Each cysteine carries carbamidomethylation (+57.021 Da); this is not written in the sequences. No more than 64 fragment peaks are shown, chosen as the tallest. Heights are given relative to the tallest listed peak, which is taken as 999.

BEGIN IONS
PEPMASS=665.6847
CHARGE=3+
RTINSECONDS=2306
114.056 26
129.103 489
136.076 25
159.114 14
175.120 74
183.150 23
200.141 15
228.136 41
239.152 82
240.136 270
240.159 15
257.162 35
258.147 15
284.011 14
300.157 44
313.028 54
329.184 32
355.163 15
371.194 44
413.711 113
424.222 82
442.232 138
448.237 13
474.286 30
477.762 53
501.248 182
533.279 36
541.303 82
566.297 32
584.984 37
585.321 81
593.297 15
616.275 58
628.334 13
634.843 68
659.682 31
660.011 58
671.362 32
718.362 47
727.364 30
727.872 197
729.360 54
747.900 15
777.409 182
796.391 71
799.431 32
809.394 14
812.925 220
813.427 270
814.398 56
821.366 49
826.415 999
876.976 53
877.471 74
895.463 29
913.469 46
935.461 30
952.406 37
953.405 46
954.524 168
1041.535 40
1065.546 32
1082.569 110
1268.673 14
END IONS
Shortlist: {"AGLKAVGESVQKPLDYYR picked at isotope +1": "very likely"}
Molecular formula: C90H144N24O27 | Calculated monoisotopic mass: 1993.0633 Da | Matched intensity: 56% | Bond coverage: 12 of 17 | Residues whose order the peaks leave open: A1-L3, G7-E8, S9-V10
Assigned peaks: imm Y = 136.076, y1 = 175.120, int. KA = 200.141, int. VQ = 228.136, int. QK = 257.162, y6++ = 413.711, y7++ = 477.762, y3 = 501.248, y8-NH3++ = 533.279, y15+++ = 584.984, y15+++ 13C = 585.321, y4 = 616.275, y10++ = 634.843, y12++ = 727.872, y5 = 729.360, y13++ = 777.409, y6-NH3 = 809.394, y14++ = 812.925, y14++ 13C = 813.427, y6 = 826.415, y15++ = 876.976, y15++ 13C = 877.471, y8-NH3 = 1065.546, y8 = 1082.569, y10 = 1268.673

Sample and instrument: Origin (species): Homo sapiens. Ion dissociation was performed by HCD.